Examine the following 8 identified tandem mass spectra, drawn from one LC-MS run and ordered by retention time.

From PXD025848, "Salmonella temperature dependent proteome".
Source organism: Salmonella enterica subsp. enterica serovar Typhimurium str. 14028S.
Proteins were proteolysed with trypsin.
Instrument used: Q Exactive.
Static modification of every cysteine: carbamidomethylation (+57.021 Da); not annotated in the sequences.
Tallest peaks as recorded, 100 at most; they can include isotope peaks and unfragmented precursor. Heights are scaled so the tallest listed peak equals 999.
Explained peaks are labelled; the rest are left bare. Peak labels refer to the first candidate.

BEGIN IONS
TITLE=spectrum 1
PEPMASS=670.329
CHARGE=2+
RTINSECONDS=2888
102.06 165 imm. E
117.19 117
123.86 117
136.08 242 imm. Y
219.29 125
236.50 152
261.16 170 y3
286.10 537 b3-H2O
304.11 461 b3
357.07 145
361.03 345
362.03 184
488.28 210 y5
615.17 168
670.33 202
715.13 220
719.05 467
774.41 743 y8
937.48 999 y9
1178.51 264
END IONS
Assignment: SSEVYGQTNIGGK
Posterior probability: 90%
Intensity explained: 58%
Residues the ladder does not order: S1-E3, G6-T8, N9-I10, G11-K13

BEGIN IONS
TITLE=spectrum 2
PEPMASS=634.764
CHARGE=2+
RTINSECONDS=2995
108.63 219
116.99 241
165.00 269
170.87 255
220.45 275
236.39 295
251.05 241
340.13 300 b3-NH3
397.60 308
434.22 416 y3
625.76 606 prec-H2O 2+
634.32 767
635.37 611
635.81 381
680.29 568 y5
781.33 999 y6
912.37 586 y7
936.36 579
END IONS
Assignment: QNNMTMDQMR
Posterior probability: 90%
Intensity explained: 44%
Residues the ladder does not order: Q1-N3, M6-D7, Q8-R10

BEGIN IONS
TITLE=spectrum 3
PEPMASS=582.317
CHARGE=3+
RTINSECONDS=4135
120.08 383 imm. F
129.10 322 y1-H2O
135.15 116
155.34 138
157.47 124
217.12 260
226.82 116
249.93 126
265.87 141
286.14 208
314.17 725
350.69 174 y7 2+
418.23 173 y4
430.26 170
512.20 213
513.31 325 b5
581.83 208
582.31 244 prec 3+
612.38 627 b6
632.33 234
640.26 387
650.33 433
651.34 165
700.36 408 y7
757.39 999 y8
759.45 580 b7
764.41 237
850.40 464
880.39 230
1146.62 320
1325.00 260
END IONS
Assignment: SVRVAVFTQGPNAEAAK
Posterior probability: 90%
Intensity explained: 45%
Residues the ladder does not order: S1-A5, T8-Q9, P11-A13, E14-K17

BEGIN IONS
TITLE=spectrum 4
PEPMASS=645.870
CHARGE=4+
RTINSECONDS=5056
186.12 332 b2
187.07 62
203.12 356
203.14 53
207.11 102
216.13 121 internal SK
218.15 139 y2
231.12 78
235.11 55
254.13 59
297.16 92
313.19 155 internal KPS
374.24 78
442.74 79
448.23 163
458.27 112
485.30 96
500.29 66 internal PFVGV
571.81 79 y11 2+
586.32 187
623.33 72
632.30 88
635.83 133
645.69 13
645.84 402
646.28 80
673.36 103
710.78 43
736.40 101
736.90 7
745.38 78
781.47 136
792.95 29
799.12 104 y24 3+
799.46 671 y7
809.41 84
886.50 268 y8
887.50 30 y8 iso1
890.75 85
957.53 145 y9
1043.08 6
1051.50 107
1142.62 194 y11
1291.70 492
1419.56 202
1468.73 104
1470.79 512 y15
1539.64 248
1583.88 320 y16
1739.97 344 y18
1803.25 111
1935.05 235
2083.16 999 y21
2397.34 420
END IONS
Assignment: GKPSKPFVGVLSAGINAASPNKELAK
Posterior probability: 90%
Intensity explained: 47%
Residues the ladder does not order: G1-K2, P3-K5, P6-V8, G9-V10, S12-I15, N16-A17, P20-L24, A25-K26

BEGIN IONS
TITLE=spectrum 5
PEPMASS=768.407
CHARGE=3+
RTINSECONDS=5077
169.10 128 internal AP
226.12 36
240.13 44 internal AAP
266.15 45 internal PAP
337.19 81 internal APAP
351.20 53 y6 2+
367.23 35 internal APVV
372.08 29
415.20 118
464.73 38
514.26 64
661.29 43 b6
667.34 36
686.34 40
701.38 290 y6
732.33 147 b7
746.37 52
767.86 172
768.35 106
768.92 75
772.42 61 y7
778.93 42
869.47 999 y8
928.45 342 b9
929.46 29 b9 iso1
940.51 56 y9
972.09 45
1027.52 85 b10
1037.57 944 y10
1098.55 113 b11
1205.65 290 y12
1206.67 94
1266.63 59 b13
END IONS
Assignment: FGQQEAAPVVAPAPAPAPEVQTK
Posterior probability: 90%
Intensity explained: 80%
Residues the ladder does not order: F1-A6, P8-V9, P12-A13, P18-K23

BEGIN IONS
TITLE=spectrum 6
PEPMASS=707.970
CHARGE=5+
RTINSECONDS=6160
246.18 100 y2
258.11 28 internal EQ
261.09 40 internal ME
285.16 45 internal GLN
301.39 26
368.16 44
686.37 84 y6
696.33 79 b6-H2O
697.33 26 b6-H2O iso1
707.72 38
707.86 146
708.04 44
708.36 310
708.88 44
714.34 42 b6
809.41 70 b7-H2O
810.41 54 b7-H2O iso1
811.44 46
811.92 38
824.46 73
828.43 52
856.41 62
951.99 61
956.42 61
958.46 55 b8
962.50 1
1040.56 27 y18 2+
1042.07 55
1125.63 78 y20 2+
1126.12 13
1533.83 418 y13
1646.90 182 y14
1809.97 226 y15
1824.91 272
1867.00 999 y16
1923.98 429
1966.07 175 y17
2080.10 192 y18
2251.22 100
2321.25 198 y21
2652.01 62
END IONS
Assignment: EDKNINLMEQAGLNVGYLSYNVQKKPLDDVK
Posterior probability: 90%
Intensity explained: 61%
Residues the ladder does not order: E1-N6, L7-M8, E9-Q10, G12-L13, S19-K25, P26-D29, V30-K31

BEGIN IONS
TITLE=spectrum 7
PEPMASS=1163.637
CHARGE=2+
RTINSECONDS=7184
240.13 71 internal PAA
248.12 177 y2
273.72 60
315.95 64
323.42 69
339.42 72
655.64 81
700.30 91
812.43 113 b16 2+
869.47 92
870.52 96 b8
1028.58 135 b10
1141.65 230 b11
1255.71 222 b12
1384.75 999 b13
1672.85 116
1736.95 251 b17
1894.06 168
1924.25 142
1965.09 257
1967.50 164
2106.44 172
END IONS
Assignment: RIVDTLTASALNEPAALSAALTQ
Posterior probability: 90%
Intensity explained: 60%
Residues the ladder does not order: R1-A8, S9-A10, P14-A16, S18-L21, T22-Q23

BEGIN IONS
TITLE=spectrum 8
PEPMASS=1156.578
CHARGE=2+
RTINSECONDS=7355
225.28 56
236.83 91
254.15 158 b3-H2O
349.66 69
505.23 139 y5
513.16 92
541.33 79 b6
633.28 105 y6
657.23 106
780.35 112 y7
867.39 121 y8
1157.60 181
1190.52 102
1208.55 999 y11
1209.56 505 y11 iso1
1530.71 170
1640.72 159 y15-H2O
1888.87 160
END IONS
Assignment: GTLLVGLEGTYPPFSFQGEDGK
Posterior probability: 90%
Intensity explained: 70%
Residues the ladder does not order: G1-G6, L7-Y11, P12-F14, G18-K22